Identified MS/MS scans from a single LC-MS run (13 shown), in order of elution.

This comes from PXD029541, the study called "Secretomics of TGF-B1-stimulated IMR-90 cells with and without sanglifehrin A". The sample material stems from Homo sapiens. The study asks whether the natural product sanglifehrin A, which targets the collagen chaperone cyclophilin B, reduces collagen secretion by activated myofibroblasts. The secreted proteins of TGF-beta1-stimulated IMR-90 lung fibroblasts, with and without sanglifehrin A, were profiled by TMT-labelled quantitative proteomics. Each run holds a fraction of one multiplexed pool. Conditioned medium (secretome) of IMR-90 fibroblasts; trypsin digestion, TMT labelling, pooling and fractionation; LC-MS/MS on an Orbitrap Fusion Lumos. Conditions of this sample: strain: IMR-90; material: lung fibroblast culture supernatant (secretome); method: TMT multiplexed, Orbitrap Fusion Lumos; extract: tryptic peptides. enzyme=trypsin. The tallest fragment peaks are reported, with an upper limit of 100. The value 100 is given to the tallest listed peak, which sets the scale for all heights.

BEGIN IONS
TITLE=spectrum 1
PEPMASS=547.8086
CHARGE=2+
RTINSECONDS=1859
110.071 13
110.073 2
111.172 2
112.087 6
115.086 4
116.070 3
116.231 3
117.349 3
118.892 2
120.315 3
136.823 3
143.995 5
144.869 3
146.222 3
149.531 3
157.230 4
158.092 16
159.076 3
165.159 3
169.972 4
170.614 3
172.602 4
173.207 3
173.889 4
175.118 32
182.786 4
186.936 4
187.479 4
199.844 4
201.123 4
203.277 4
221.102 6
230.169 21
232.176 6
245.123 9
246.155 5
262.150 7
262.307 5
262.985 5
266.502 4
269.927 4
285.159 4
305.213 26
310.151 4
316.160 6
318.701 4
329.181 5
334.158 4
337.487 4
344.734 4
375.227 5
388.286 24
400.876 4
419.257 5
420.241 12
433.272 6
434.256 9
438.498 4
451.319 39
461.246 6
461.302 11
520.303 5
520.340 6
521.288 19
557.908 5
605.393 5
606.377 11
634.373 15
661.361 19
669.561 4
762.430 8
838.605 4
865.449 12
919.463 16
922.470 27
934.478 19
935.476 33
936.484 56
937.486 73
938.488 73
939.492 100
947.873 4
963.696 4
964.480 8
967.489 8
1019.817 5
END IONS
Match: [+304.2071]-ESIQASR
Match confidence: 0.95
Peak assignments: 175.118 (y1+) | 262.150 (y2+) | 461.246 (y4+) | 661.361 (y6+) | 434.256 (b1+) | 521.288 (b2+) | 634.373 (b3+) | 762.430 (b4+) | 158.092 (y1-NH3+) | 245.123 (y2-NH3+) | 316.160 (y3-NH3+) | 606.377 (a3+) | 112.087 (R-NH3 immonium) | 305.213 (cleaved tag)

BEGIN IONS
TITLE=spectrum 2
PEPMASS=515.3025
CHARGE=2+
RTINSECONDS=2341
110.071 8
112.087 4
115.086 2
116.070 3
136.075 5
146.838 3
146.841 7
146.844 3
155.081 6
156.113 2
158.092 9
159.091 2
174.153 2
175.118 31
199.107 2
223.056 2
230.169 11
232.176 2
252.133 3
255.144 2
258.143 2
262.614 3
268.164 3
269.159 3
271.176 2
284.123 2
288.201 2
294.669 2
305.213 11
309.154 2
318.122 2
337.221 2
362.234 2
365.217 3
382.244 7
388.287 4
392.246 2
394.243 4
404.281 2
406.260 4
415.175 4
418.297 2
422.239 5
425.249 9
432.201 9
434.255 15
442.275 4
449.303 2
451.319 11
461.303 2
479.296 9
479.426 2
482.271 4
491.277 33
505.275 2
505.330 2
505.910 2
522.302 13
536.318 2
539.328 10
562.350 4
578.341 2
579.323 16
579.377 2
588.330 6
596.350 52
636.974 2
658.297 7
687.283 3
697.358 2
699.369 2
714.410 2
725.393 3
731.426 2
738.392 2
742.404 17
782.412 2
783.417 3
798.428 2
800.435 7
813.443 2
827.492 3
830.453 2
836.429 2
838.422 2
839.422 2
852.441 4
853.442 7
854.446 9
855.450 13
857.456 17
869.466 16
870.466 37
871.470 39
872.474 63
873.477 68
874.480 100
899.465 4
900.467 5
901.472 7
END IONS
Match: [+304.2071]-EGPPGLR
Match confidence: 0.90
Peak assignments: 175.118 (y1+) | 288.201 (y2+) | 442.275 (y4+) | 539.328 (y5+) | 596.350 (y6+) | 434.255 (b1+) | 491.277 (b2+) | 588.330 (b3+) | 742.404 (b5+) | 158.092 (y1-NH3+) | 271.176 (y2-NH3+) | 425.249 (y4-NH3+) | 522.302 (y5-NH3+) | 579.323 (y6-NH3+) | 406.260 (a1+) | 714.410 (a5+) | 252.133 (internal-GPP) | 268.164 (internal-PGL) | 309.154 (internal-GPPG) | 365.217 (internal-PPGL) | 112.087 (R-NH3 immonium) | 305.213 (cleaved tag)

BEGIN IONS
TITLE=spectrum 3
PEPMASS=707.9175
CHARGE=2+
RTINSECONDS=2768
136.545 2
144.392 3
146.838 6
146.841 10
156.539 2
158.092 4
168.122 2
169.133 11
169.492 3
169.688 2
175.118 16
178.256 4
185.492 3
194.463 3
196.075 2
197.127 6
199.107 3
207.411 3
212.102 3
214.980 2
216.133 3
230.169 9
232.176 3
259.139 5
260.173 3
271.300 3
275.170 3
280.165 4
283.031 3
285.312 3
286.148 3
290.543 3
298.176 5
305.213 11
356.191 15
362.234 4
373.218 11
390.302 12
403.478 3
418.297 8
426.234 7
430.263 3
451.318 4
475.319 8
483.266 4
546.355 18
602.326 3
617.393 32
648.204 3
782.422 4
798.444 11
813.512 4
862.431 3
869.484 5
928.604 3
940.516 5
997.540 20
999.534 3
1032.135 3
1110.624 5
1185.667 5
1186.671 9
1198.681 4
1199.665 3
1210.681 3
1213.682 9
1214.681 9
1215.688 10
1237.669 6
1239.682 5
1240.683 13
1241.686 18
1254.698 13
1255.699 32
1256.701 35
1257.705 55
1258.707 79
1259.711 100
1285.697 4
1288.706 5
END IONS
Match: [+304.2071]-LGAAPVTQPTR
Match confidence: 0.99
Peak assignments: 175.118 (y1+) | 373.218 (y3+) | 602.326 (y5+) | 798.444 (y7+) | 869.484 (y8+) | 940.516 (y9+) | 997.540 (y10+) | 418.297 (b1+) | 475.319 (b2+) | 546.355 (b3+) | 617.393 (b4+) | 813.512 (b6+) | 158.092 (y1-NH3+) | 259.139 (y2-NH3+) | 356.191 (y3-NH3+) | 483.266 (y4-H2O+) | 390.302 (a1+) | 280.165 (internal-PVT-H2O) | 298.176 (internal-PVT) | 426.234 (internal-PVTQ) | 305.213 (cleaved tag)

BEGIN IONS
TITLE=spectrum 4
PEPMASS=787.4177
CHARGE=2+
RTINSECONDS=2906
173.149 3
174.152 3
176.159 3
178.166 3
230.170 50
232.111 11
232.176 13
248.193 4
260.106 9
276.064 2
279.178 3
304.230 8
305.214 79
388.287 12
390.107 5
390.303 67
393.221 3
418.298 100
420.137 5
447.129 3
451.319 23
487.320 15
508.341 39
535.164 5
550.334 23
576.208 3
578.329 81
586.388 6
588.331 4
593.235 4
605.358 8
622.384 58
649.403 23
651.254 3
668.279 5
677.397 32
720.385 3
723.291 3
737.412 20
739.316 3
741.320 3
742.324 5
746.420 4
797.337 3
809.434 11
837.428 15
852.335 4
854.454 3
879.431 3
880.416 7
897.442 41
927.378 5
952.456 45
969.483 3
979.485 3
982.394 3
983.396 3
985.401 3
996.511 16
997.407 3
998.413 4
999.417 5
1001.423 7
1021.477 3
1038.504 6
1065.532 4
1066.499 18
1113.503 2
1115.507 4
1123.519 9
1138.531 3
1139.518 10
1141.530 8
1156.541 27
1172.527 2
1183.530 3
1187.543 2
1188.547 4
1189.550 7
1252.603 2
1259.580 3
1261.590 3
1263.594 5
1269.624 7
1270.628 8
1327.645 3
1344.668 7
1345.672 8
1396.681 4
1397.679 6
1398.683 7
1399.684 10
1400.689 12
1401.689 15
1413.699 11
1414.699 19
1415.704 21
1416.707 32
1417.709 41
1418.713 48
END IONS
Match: [+304.2071]-IC[+57.0215]VC[+57.0215]DNGK[+304.2071]
Match confidence: 0.99
Peak assignments: 451.319 (y1+) | 508.341 (y2+) | 622.384 (y3+) | 737.412 (y4+) | 897.442 (y5+) | 996.511 (y6+) | 1156.541 (y7+) | 418.298 (b1+) | 578.329 (b2+) | 677.397 (b3+) | 837.428 (b4+) | 952.456 (b5+) | 1066.499 (b6+) | 1123.519 (b7+) | 605.358 (y3-NH3+) | 720.385 (y4-NH3+) | 879.431 (y5-H2O+) | 880.416 (y5-NH3+) | 979.485 (y6-NH3+) | 1138.531 (y7-H2O+) | 1139.518 (y7-NH3+) | 390.303 (a1+) | 550.334 (a2+) | 649.403 (a3+) | 809.434 (a4+) | 1038.504 (a6+) | 232.111 (internal-C[+57.0215]V-CO) | 260.106 (internal-C[+57.0215]V) | 276.064 (internal-C[+57.0215]D) | 390.107 (internal-C[+57.0215]DN) | 420.137 (internal-C[+57.0215]VC[+57.0215]) | 447.129 (internal-C[+57.0215]DNG) | 535.164 (internal-C[+57.0215]VC[+57.0215]D) | 305.214 (cleaved tag)

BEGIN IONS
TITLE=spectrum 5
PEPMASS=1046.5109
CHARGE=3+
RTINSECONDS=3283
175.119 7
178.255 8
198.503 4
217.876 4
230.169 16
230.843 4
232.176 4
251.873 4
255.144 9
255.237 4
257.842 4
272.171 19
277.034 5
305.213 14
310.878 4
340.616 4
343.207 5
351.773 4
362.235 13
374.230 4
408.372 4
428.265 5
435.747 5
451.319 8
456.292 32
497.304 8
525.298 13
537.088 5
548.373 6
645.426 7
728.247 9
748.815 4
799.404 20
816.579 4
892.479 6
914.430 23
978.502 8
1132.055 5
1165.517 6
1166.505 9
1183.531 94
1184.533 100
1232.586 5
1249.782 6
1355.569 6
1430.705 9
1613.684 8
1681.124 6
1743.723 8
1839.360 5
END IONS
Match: [+304.2071]-GYPGLK[+304.2071]GDEGEAGDPGDDNNDIAPR
Match confidence: 0.90
Peak assignments: 175.119 (y1+) | 272.171 (y2+) | 343.207 (y3+) | 456.292 (y4+) | 799.404 (y7+) | 914.430 (y8+) | 1183.531 (y11+) | 1355.569 (y13+) | 362.235 (b1+) | 525.298 (b2+) | 255.144 (y2-NH3+) | 1165.517 (y11-H2O+) | 1166.505 (y11-NH3+) | 497.304 (a2+) | 305.213 (cleaved tag) | 1184.533 (y11+ isotope)

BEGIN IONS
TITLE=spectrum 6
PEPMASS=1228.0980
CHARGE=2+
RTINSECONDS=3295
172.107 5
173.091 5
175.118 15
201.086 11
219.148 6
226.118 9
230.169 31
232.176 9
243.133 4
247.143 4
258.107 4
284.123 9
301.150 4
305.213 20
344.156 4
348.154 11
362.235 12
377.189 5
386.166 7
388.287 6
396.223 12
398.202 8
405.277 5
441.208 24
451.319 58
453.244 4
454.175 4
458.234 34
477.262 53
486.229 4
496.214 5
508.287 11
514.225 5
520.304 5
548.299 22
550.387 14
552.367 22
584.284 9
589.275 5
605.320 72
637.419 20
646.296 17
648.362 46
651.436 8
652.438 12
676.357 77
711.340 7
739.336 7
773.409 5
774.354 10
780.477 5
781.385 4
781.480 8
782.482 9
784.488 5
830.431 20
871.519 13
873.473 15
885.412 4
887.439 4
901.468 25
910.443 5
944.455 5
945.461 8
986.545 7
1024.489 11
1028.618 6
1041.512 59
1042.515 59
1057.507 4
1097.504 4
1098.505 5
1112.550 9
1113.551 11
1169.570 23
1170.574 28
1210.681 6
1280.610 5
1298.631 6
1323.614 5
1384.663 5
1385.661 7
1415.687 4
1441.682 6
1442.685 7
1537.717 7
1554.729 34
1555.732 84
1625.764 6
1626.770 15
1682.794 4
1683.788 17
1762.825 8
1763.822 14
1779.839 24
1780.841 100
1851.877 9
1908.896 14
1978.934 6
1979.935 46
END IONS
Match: [+304.2071]-GDAGAPGAP[+15.9949]GSQGAPGLQGMPGER
Match confidence: 0.99
Peak assignments: 175.118 (y1+) | 458.234 (y4+) | 589.275 (y5+) | 646.296 (y6+) | 774.354 (y7+) | 887.439 (y8+) | 944.455 (y9+) | 1041.512 (y10+) | 1112.550 (y11+) | 1169.570 (y12+) | 1384.663 (y14+) | 1441.682 (y15+) | 1554.729 (y16+) | 1625.764 (y17+) | 1682.794 (y18+) | 1779.839 (y19+) | 1978.934 (y22+) | 362.235 (b1+) | 477.262 (b2+) | 548.299 (b3+) | 605.320 (b4+) | 676.357 (b5+) | 773.409 (b6+) | 830.431 (b7+) | 901.468 (b8+) | 344.156 (y3-NH3+) | 441.208 (y4-NH3+) | 1024.489 (y10-NH3+) | 1280.610 (y13-NH3+) | 1537.717 (y16-NH3+) | 1762.825 (y19-NH3+) | 1979.935 (b20-H2O+) | 520.304 (a3+) | 648.362 (a5+) | 873.473 (a8+) | 226.118 (internal-GAP) | 258.107 (internal-P[+15.9949]GS) | 284.123 (internal-PGE) | 386.166 (internal-P[+15.9949]GSQ) | 396.223 (internal-PGLQ) | 453.244 (internal-PGLQG) | 514.225 (internal-P[+15.9949]GSQGA) | 584.284 (internal-PGLQGM) | 305.213 (cleaved tag) | 1042.515 (y10+ isotope) | 1113.551 (y11+ isotope) | 1170.574 (y12+ isotope) | 1385.661 (y14+ isotope) | 1442.685 (y15+ isotope) | 1763.822 (y19-NH3+ isotope)

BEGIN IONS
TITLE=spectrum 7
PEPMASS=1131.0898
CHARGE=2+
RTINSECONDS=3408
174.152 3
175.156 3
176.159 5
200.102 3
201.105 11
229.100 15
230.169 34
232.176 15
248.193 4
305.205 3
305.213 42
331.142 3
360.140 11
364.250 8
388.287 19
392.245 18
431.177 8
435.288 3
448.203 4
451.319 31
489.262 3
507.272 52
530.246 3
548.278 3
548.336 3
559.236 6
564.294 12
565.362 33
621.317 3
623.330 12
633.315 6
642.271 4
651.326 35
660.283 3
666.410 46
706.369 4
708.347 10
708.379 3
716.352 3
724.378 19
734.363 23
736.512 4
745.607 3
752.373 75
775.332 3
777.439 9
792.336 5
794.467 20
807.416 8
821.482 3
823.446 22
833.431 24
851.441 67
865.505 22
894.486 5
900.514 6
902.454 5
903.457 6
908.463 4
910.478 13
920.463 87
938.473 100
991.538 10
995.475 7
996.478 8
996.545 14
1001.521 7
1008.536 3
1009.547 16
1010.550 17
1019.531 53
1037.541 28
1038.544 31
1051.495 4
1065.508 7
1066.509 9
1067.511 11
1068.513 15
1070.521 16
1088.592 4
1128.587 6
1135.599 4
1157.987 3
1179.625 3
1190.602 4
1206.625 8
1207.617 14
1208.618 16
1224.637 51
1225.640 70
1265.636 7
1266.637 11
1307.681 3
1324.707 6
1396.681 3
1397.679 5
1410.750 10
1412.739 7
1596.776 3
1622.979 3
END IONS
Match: [+304.2071]-SDGSTVSVPMMAQTNK[+304.2071]
Match confidence: 0.99
Peak assignments: 451.319 (y1+) | 565.362 (y2+) | 666.410 (y3+) | 794.467 (y4+) | 865.505 (y5+) | 996.545 (y6+) | 1224.637 (y8+) | 1410.750 (y10+) | 392.245 (b1+) | 507.272 (b2+) | 564.294 (b3+) | 651.326 (b4+) | 752.373 (b5+) | 851.441 (b6+) | 938.473 (b7+) | 1037.541 (b8+) | 1265.636 (b10+) | 1396.681 (b11+) | 548.336 (y2-NH3+) | 777.439 (y4-NH3+) | 1206.625 (y8-H2O+) | 1207.617 (y8-NH3+) | 489.262 (b2-H2O+) | 633.315 (b4-H2O+) | 734.363 (b5-H2O+) | 833.431 (b6-H2O+) | 920.463 (b7-H2O+) | 1019.531 (b8-H2O+) | 364.250 (a1+) | 623.330 (a4+) | 724.378 (a5+) | 823.446 (a6+) | 910.478 (a7+) | 1009.547 (a8+) | 200.102 (internal-AQ) | 201.105 (internal-PM-CO) | 229.100 (internal-PM) | 331.142 (internal-MAQ) | 360.140 (internal-PMM) | 431.177 (internal-PMMA) | 559.236 (internal-PMMAQ) | 660.283 (internal-PMMAQT) | 305.213 (cleaved tag) | 1010.550 (a8+ isotope) | 1038.544 (b8+ isotope) | 1208.618 (y8-NH3+ isotope) | 1225.640 (y8+ isotope) | 1266.637 (b10+ isotope) | 1397.679 (b11+ isotope)

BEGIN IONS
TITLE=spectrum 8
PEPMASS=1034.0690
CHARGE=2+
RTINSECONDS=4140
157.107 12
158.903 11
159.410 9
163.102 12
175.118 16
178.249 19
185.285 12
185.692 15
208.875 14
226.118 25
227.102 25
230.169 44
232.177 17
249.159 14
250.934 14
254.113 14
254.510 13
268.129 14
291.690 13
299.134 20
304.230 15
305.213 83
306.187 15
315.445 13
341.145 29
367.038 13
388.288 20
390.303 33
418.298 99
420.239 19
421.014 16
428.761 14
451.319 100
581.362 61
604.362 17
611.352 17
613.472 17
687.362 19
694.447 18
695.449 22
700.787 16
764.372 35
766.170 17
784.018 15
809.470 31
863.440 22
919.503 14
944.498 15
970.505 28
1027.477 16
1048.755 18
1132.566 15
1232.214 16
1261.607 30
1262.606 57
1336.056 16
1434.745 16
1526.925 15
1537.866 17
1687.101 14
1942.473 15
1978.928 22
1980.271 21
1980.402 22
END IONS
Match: [+304.2071]-IYIDC[+57.0215]YEIIEK[+304.2071]
Match confidence: 0.99
Peak assignments: 451.319 (y1+) | 418.298 (b1+) | 581.362 (b2+) | 694.447 (b3+) | 809.470 (b4+) | 1132.566 (b6+) | 1261.607 (b7+) | 390.303 (a1+) | 305.213 (cleaved tag)

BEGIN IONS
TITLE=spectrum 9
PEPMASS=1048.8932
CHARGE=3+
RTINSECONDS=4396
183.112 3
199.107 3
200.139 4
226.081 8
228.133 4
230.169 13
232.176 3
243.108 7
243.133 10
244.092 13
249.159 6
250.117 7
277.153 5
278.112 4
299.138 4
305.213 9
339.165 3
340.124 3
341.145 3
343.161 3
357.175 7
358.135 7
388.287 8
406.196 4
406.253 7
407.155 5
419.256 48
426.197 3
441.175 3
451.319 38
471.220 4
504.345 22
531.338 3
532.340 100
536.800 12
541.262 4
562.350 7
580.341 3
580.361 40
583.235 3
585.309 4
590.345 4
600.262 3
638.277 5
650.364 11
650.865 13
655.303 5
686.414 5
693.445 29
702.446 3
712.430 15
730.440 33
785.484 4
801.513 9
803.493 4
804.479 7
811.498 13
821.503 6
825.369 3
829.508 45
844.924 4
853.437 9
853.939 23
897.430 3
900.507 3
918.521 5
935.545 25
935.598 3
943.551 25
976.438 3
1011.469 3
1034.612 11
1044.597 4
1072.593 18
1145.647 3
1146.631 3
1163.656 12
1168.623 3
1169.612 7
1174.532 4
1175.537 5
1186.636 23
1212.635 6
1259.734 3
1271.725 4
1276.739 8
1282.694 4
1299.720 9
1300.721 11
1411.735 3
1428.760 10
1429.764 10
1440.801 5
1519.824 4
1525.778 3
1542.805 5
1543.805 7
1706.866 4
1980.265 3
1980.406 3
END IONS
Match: [+304.2071]-NIPTVNENLENYYLEVNQLEK[+304.2071]
Match confidence: 0.99
Peak assignments: 451.319 (y1+) | 580.361 (y2+) | 693.445 (y3+) | 821.503 (y4+) | 935.545 (y5+) | 1034.612 (y6+) | 1163.656 (y7+) | 1276.739 (y8+) | 419.256 (b1+) | 532.340 (b2+) | 730.440 (b4+) | 829.508 (b5+) | 943.551 (b6+) | 1072.593 (b7+) | 1186.636 (b8+) | 1299.720 (b9+) | 1428.760 (b10+) | 1542.805 (b11+) | 562.350 (y2-H2O+) | 803.493 (y4-H2O+) | 804.479 (y4-NH3+) | 918.521 (y5-NH3+) | 1145.647 (y7-H2O+) | 1146.631 (y7-NH3+) | 712.430 (b4-H2O+) | 811.498 (b5-H2O+) | 1168.623 (b8-H2O+) | 1169.612 (b8-NH3+) | 1282.694 (b9-NH3+) | 1411.735 (b10-NH3+) | 1525.778 (b11-NH3+) | 504.345 (a2+) | 702.446 (a4+) | 801.513 (a5+) | 1044.597 (a7+) | 1271.725 (a9+) | 199.107 (internal-PT) | 200.139 (internal-NL-CO) | 226.081 (internal-NE-H2O) | 228.133 (internal-NL) | 243.108 (internal-NQ) | 243.133 (internal-LE) | 244.092 (internal-NE) | 249.159 (internal-YL-CO) | 250.117 (internal-NY-CO) | 277.153 (internal-YL) | 278.112 (internal-NY) | 339.165 (internal-ENL-H2O) | 340.124 (internal-NEN-H2O) | 343.161 (internal-VNE) | 357.175 (internal-ENL) | 358.135 (internal-NEN) | 406.196 (internal-YLE) | 407.155 (internal-ENY) | 441.175 (internal-NYY) | 471.220 (internal-NENL) | 541.262 (internal-PTVNE) | 655.303 (internal-PTVNEN) | 305.213 (cleaved tag) | 1300.721 (b9+ isotope) | 1429.764 (b10+ isotope) | 1543.805 (b11+ isotope)

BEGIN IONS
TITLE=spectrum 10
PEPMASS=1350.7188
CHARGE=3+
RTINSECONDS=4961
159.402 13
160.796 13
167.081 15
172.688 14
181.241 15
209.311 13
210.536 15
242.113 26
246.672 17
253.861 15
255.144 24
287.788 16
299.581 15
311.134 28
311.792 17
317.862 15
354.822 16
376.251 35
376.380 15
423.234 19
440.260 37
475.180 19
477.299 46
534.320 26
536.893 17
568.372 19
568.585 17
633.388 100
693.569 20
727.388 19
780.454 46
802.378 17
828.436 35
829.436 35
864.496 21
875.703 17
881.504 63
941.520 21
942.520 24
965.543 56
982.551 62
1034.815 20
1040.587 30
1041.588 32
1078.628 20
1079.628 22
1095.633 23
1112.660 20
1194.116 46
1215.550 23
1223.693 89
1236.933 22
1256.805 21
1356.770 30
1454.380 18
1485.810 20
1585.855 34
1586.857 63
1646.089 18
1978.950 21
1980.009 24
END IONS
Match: [+304.2071]-ATGVFTTLQPGSSIPPYNTEVTETTIVITWTPAPR
Match confidence: 0.90
Peak assignments: 440.260 (y4+) | 727.388 (y6+) | 828.436 (y7+) | 941.520 (y8+) | 1040.587 (y9+) | 1585.855 (y14+) | 376.251 (b1+) | 477.299 (b2+) | 534.320 (b3+) | 633.388 (b4+) | 780.454 (b5+) | 881.504 (b6+) | 982.551 (b7+) | 1095.633 (b8+) | 1223.693 (b9+) | 255.144 (y2-NH3+) | 423.234 (y4-NH3+) | 242.113 (internal-PGS) | 829.436 (y7+ isotope) | 942.520 (y8+ isotope) | 1041.588 (y9+ isotope) | 1586.857 (y14+ isotope)

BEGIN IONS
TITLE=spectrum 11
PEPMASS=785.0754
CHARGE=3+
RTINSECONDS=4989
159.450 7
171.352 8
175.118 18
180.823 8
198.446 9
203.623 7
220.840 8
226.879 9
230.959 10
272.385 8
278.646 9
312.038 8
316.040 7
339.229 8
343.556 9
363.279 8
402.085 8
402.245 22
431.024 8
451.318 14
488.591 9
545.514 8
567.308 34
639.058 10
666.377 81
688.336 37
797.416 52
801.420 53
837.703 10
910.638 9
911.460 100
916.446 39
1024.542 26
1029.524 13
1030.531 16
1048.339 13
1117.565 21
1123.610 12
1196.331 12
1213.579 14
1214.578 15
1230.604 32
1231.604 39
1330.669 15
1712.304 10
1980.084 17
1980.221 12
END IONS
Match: [+304.2071]-DFVMNLVNSLDIGNDNIR
Match confidence: 0.99
Peak assignments: 175.118 (y1+) | 402.245 (y3+) | 688.336 (y6+) | 801.420 (y7+) | 916.446 (y8+) | 1029.524 (y9+) | 1230.604 (y11+) | 567.308 (b2+) | 666.377 (b3+) | 797.416 (b4+) | 911.460 (b5+) | 1024.542 (b6+) | 1123.610 (b7+) | 1213.579 (y11-NH3+) | 1214.578 (y11-NH3+ isotope) | 1231.604 (y11+ isotope)

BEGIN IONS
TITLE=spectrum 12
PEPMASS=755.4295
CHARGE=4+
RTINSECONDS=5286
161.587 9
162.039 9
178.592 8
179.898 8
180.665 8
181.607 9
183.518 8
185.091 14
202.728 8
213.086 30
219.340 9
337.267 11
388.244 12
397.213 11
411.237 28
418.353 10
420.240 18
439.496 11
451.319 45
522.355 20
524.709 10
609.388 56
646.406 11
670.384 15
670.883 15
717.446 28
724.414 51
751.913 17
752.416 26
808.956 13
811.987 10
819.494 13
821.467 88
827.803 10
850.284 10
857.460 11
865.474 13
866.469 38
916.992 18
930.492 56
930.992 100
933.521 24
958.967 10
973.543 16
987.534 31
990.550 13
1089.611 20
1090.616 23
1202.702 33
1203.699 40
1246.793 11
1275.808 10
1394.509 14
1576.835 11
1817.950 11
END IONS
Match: [+304.2071]-DILATNGVIHYIDELLIPDSAK[+304.2071]
Match confidence: 0.90
Peak assignments: 451.319 (y1+) | 522.355 (y2+) | 609.388 (y3+) | 724.414 (y4+) | 821.467 (y5+) | 411.237 (y5++) | 420.240 (b1+) | 646.406 (b3+) | 717.446 (b4+) | 865.474 (b13++) | 1090.616 (b17-H2O++)

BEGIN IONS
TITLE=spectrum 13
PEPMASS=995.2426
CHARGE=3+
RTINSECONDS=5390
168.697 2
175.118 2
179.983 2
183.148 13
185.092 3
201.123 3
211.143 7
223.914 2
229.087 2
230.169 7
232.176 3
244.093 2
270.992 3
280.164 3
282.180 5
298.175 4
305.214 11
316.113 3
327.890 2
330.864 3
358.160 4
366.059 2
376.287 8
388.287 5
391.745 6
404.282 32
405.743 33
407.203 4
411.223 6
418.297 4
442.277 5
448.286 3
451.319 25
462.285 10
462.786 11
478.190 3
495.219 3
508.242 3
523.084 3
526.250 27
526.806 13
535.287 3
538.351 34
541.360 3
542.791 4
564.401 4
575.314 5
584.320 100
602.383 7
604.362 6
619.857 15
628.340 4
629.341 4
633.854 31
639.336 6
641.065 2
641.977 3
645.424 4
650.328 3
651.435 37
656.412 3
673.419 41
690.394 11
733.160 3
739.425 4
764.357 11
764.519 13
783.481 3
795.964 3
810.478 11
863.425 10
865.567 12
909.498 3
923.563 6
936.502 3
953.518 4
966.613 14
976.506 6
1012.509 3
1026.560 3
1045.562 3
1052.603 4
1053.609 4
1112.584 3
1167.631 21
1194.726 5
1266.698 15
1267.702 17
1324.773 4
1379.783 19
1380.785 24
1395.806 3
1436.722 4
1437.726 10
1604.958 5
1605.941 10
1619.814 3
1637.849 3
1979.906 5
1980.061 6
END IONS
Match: [+304.2071]-VPTAHLEDVLPLAEDITTILSK[+304.2071]
Match confidence: 0.99
Peak assignments: 451.319 (y1+) | 538.351 (y2+) | 651.435 (y3+) | 764.519 (y4+) | 865.567 (y5+) | 966.613 (y6+) | 1194.726 (y8+) | 404.282 (b1+) | 602.383 (b3+) | 673.419 (b4+) | 810.478 (b5+) | 405.743 (b5++) | 923.563 (b6+) | 462.285 (b6++) | 1052.603 (b7+) | 526.806 (b7++) | 1167.631 (b8+) | 584.320 (b8++) | 1266.698 (b9+) | 633.854 (b9++) | 1379.783 (b10+) | 690.394 (b10++) | 575.314 (b8-H2O++) | 376.287 (a1+) | 645.424 (a4+) | 183.148 (internal-LP-CO) | 201.123 (internal-LS) | 211.143 (internal-LP) | 282.180 (internal-PLA) | 316.113 (internal-AED) | 358.160 (internal-LED) | 407.203 (internal-PTAH) | 411.223 (internal-PLAE) | 495.219 (internal-HLED) | 526.250 (internal-PLAED) | 639.336 (internal-PLAEDI) | 305.214 (cleaved tag) | 462.786 (b6++ isotope) | 1053.609 (b7+ isotope) | 1267.702 (b9+ isotope) | 1380.785 (b10+ isotope)